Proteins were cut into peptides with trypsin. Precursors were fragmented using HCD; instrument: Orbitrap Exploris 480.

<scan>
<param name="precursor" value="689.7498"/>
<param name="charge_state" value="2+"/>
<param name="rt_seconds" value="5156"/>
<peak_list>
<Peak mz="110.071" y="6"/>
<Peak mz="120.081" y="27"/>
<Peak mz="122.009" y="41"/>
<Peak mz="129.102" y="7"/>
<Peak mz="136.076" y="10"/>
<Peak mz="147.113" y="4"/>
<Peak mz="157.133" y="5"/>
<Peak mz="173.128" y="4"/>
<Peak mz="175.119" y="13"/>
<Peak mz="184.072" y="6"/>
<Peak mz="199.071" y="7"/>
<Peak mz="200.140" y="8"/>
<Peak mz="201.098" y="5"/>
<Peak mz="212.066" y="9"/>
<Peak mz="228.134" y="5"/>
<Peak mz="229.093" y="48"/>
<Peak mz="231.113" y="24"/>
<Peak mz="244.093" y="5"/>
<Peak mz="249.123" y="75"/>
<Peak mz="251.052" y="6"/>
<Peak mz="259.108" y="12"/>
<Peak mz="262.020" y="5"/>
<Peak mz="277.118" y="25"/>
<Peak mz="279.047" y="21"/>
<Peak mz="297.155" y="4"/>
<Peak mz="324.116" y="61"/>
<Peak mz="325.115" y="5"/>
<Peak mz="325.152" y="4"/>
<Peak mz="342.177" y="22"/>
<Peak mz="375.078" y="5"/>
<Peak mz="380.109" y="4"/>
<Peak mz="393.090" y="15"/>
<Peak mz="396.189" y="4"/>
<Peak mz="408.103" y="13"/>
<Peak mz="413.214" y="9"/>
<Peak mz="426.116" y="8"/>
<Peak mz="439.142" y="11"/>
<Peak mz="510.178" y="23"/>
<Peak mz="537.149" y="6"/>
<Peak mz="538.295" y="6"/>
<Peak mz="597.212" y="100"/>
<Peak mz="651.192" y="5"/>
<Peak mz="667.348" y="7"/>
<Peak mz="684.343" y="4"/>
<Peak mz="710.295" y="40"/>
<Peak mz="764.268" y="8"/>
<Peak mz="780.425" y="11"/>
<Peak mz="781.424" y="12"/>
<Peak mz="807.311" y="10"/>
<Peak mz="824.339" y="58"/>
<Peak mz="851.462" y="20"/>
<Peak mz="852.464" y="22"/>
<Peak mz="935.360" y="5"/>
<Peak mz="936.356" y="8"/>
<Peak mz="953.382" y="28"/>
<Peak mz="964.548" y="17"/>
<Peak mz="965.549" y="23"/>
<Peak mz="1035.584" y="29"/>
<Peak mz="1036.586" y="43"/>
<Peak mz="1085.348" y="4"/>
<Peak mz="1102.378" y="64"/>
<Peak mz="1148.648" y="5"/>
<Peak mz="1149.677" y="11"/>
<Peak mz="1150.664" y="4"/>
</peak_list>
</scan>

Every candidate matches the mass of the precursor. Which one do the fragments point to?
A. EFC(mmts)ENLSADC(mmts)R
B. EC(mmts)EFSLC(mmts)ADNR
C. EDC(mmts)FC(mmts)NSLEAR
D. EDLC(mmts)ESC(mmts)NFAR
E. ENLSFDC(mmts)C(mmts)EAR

The answer is A.

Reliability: 99%
Marked peaks: F immonium = 120.08 | y1 = 175.12 | internal NL-CO = 200.14 | internal NL = 228.13 | internal EN = 244.09 | a2 = 249.12 | internal C(mmts)E-CO = 251.05 | b2-H2O = 259.11 | b2 = 277.12 | internal C(mmts)E = 279.05 | y2 = 324.12 | internal C(mmts)EN-H2O = 375.08 | internal C(mmts)EN = 393.09 | b3-H2O = 408.10 | b3 = 426.12 | y3 = 439.14 | y4 = 510.18 | b4-H2O = 537.15 | y5 = 597.21 | b5-H2O = 651.19 | y6 = 710.30 | b6-H2O = 764.27 | y7-NH3 = 807.31 | y7 = 824.34 | y8-NH3 = 936.36 | y8 = 953.38 | y9-NH3 = 1085.35 | y9 = 1102.38
Probably co-isolated: NNIALALEVTYR, 2+, precursor 688.88. Ions: b2 = 229.09 | b3 = 342.18 | b4 = 413.21 | y4 = 538.30 | y6 = 780.43 | y7 = 851.46 | y8 = 964.55 | y9 = 1035.58